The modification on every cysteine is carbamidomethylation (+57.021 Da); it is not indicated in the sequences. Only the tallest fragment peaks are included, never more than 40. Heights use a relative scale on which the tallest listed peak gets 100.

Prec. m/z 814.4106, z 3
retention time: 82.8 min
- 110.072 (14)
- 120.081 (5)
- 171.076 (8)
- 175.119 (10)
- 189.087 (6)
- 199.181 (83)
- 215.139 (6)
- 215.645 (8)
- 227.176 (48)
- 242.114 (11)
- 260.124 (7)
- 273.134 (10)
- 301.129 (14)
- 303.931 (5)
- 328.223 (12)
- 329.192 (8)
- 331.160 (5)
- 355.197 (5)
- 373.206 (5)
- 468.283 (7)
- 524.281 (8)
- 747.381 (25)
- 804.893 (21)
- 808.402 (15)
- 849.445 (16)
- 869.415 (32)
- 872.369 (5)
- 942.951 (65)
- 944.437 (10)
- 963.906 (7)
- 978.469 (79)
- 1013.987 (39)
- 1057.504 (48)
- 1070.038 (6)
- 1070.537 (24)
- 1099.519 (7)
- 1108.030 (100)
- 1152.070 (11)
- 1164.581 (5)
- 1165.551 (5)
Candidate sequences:
1. LLTSAAFEDCQTRVPVESYVR (0.99)
Monoisotopic mass: 2440.2057 Da | Precursor mass error: +1.8 ppm | Protein: Mucin-2 (Muc2, Q80Z19) | Position in protein: 226-246
Fragment ions:
175.119	y1
524.281	y4
849.445	y7
747.381	y12++
804.893	y13++
869.415	y14++
942.951	y15++
978.469	y16++
1013.987	y17++
1057.504	y18++
1108.030	y19++
227.176	b2
328.223	b3
1099.519	y19-NH3++
468.283	b5-H2O
199.181	a2
808.402	precursor-H2O+++
171.076	internal TS-H2O
189.087	internal TS
215.139	internal LT
242.114	internal TSA-H2O
260.124	internal TSA
331.160	internal TSAA
373.206	internal LTSA
120.081	F immonium

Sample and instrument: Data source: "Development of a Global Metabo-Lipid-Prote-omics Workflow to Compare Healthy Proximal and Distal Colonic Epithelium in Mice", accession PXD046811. Taxon: Mus musculus. Digestion protease: trypsin. These are HCD spectra acquired on Q Exactive HF-X.